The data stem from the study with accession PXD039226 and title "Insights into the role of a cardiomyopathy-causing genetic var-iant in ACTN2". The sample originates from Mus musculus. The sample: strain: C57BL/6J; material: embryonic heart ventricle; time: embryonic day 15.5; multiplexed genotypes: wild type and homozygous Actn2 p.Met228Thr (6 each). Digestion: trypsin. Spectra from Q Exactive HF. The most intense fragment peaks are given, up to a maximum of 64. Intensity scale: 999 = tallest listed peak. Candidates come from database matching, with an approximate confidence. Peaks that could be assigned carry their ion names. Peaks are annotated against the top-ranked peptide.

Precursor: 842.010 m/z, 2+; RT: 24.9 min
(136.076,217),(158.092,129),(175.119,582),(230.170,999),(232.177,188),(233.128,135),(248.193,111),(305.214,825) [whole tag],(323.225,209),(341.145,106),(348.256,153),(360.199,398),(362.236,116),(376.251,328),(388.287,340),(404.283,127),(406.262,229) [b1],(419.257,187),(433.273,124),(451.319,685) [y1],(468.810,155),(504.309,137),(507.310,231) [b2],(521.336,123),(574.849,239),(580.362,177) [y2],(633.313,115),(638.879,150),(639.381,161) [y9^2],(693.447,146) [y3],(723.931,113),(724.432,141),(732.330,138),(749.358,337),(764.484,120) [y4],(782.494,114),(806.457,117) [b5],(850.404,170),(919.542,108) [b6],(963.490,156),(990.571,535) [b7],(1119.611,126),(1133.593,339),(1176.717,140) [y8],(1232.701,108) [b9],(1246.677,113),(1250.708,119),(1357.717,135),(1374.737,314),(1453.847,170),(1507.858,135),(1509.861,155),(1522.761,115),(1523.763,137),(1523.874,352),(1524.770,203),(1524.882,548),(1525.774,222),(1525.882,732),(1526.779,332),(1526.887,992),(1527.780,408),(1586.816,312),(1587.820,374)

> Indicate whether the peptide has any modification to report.
Yes, the following: a TMTpro tag on the N-terminus and a TMTpro tag on K10.

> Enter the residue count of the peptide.
The peptide has 10 residues.

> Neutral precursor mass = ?
It comes to 1682.005 Da, via (m/z − 1.00728) × 2.

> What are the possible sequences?
[TMTpro]-TTPTTLALEK[TMTpro]
Confidence: 99%
Close rivals: none

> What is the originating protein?
Titin (Ttn, A2ASS6), residues 18658 to 18667.

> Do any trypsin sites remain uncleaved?
None were missed.

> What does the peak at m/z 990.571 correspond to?
m/z 990.571 = b7; the first 7 residues (TTPTTLA), charge 1+.

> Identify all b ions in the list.
b1, b2, b5, b6, b7 and b9.